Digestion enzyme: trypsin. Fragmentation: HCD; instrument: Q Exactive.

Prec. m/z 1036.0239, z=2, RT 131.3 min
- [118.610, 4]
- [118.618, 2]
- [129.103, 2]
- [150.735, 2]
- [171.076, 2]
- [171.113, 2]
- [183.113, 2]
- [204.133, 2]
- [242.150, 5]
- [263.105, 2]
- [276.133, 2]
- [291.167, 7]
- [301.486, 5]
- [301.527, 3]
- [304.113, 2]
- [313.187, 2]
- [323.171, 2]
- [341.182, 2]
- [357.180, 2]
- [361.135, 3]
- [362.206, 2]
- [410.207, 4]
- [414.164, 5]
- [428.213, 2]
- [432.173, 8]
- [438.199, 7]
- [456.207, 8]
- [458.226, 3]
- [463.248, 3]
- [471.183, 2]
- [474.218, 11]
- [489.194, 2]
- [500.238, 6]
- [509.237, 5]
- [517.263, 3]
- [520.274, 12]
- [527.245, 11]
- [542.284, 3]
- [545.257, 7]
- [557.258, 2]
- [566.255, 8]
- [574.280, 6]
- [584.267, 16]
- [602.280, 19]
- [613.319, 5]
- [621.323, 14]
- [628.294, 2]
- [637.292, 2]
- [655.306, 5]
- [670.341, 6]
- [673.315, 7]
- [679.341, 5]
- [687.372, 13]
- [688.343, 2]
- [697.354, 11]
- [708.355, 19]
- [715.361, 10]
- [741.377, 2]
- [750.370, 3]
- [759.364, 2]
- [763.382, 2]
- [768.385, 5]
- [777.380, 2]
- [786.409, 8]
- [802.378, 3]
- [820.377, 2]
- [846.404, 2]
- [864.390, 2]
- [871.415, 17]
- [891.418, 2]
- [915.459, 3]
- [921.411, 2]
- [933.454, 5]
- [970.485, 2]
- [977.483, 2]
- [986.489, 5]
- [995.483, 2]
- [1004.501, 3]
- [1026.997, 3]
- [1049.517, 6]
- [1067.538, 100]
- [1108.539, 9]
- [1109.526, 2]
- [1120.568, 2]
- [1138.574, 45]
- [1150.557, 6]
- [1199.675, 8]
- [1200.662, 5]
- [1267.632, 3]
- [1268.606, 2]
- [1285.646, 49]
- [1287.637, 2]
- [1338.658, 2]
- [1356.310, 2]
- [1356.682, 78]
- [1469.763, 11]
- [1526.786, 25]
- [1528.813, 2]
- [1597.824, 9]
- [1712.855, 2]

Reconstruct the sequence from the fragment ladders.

From precursor m/z 1036.0239 and charge 2+, the neutral mass comes to 2070.033 Da.

y ladder, starting at 19.018 for water plus a proton, read from the C-terminus:
y2 204.133: +185.115 = maybe G + K; order not shown
y3 291.167: +87.034 = S
y4 362.206: +71.039 = A
y5 463.248: +101.042 = T
y6 520.274: +57.026 = G
y7 621.323: +101.049 = T
y8 708.355: +87.032 = S
y9 871.415: +163.060 = Y
y10 970.485: +99.070 = V
y11 1067.538: +97.053 = P
y12 1138.574: +71.036 = A
y13 1285.646: +147.072 = F
y14 1356.682: +71.036 = A
y15 1469.763: +113.081 = L/I
y16 1526.786: +57.023 = G
y17 1597.824: +71.038 = A
y18 1712.855: +115.031 = D
Intact peptide (MH+) less the final y ion: 358.19 = an unresolved gap

b series read N-terminus first; origin at a proton (1.007):
b2 171.113: +170.106 = maybe A + V, or G + L/I; order not shown
b(n) 474.218: +303.105 = an unresolved gap
b(n) 545.257: +71.039 = A
b(n) 602.280: +57.023 = G
b(n) 715.361: +113.081 = L/I
b(n) 786.409: +71.048 = A
b(n) 1004.501: +218.092 = maybe A + F, or A + M(+15.99), or M + S; order not shown

Joining the ladders at b 171.113 and y 1712.855: 188.08 = maybe G + M, or S + T; order not shown

Partial sequence: [170.106][188.08]DAGLAFAPVYSTGTAS[185.115]. Read L as L or I.

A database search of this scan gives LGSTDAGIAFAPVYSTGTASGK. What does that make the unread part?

170.106: LG, 170.106 by calculation
188.08: ST, 188.080 by calculation
185.115: GK, 185.116 by calculation
Peptide mass: 2070.027 Da (calculated).

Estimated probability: 0.99
Assigned peaks: 129.103 y1-H2O; 171.113 b2; 204.133 y2; 242.150 internal AGI; 291.167 y3; 304.113 internal STD; 313.187 internal AGIA; 341.182 b4-H2O; 357.180 internal DAGI; 361.135 internal GSTD; 362.206 y4; 456.207 b5-H2O; 463.248 y5; 474.218 b5; 517.263 a6; 520.274 y6; 527.245 b6-H2O; 545.257 b6; 574.280 a7; 584.267 b7-H2O; 602.280 b7; 621.323 y7; 687.372 a8; 697.354 b8-H2O; 708.355 y8; 715.361 b8; 768.385 b9-H2O; 786.409 b9; 871.415 y9; 915.459 b10-H2O; 933.454 b10; 970.485 y10; 986.489 b11-H2O; 1004.501 b11; 1049.517 y11-H2O; 1067.538 y11; 1120.568 y12-H2O; 1138.574 y12; 1267.632 y13-H2O; 1268.606 y13-NH3; 1285.646 y13; 1338.658 y14-H2O; 1356.682 y14; 1469.763 y15; 1526.786 y16; 1597.824 y17; 1712.855 y18